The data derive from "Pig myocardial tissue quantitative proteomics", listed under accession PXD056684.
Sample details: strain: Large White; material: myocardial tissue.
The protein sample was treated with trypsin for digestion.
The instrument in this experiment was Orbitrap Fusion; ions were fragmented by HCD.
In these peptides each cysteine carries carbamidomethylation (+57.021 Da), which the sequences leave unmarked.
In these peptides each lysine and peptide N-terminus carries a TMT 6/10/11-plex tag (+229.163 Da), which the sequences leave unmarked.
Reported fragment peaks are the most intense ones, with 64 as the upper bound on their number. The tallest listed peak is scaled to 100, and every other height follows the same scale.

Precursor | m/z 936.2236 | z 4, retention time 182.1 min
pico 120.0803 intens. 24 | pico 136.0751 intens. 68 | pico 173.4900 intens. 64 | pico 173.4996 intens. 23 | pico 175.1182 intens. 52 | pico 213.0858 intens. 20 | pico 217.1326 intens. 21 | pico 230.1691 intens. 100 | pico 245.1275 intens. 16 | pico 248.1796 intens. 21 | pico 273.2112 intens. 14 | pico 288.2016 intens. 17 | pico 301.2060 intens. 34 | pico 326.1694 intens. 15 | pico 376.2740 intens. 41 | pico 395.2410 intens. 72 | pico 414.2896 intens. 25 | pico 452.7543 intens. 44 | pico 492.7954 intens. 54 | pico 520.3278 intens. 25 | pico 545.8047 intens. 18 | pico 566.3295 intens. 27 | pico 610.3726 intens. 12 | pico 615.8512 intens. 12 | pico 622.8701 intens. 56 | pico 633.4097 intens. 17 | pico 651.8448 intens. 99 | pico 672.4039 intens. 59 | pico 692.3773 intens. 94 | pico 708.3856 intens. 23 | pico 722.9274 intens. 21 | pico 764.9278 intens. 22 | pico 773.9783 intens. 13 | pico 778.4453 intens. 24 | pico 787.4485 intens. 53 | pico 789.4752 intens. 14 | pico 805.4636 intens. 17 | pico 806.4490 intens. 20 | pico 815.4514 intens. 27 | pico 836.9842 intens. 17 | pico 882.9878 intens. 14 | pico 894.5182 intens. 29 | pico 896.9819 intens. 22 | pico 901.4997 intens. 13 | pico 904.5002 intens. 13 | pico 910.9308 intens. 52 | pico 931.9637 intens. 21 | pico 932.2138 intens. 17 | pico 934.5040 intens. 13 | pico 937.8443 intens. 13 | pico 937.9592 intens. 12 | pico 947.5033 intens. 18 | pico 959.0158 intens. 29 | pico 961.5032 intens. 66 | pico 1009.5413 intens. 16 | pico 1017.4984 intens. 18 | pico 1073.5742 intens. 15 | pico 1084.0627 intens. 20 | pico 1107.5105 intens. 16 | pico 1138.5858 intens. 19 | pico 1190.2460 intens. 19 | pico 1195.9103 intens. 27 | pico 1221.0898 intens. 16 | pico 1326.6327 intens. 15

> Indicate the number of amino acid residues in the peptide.
The peptide is 27 residues long.

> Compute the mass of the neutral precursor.
With 1.00728 as the proton mass, (m/z − 1.00728) × 4 = 3740.865 Da.

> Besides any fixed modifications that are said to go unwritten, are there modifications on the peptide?
No, none to report.

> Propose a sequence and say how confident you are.
AIYDIERPDLITYEPFYSSGYDDKQER - confident

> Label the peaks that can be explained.
120.0803: F immonium, 136.0751: Y immonium, 175.1182: y1, 213.0858: int. PD, 217.1326: int. PF-28, 230.1691: tag ion, 245.1275: int. PF, 273.2112: a1, 301.2060: b1, 326.1694: int. PDL, 395.2410: y4^2+, 414.2896: b2, 452.7543: y5^2+, 545.8047: b7^2+, 651.8448: b9^2+, 692.3773: b4, 708.3856: b10^2+, 764.9278: b11^2+, 787.4485: b5-18, 789.4752: y4, 805.4636: b5, 806.4490: b12-18^2+, 815.4514: b12^2+, 896.9819: b13^2+, 904.5002: y5, 910.9308: y13^2+, 931.9637: precursor-17^4+, 932.2138: precursor-17^4+ isotope, 934.5040: b6, 961.5032: b14^2+, 1017.4984: y23^3+, 1073.5742: b7-17, 1107.5105: y16^2+, 1326.6327: y9

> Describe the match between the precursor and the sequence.
The error is +1.0 ppm, given a calculated m/z of 936.2227.

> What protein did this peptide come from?
Actin binding LIM protein 1 (ABLIM1, A0A8D0P1G8), residues 410 to 436 (shared; other genes: 33).